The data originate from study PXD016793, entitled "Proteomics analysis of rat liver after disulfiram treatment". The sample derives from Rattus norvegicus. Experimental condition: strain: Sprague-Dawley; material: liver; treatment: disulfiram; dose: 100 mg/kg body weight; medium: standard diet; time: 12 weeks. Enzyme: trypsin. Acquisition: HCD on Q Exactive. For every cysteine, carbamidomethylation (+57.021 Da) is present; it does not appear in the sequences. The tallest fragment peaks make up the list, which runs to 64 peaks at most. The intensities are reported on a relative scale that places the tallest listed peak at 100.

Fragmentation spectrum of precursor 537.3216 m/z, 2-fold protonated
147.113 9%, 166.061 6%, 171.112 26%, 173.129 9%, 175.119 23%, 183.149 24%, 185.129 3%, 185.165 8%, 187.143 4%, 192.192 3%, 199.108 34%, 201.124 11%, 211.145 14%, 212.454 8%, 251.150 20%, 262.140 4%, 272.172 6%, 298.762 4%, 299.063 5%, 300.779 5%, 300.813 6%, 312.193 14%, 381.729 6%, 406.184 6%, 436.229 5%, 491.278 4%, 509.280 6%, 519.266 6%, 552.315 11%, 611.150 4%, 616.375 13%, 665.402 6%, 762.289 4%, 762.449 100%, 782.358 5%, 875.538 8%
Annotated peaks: 762.449 is y6 | 199.108 is b2 | 171.112 is a2 | 183.149 is internal PI-CO | 175.119 is y1 | 211.145 is internal PI | 312.193 is b3 | 552.315 is y4 | 875.538 is y7 | 665.402 is y5 | 381.729 is y6²⁺
Assignment: TPIPILTYR (high, 99%)
PTMs: none; Precursor error: +0.5 ppm; Explained intensity: 62%; Measured neutral mass: 1072.629 Da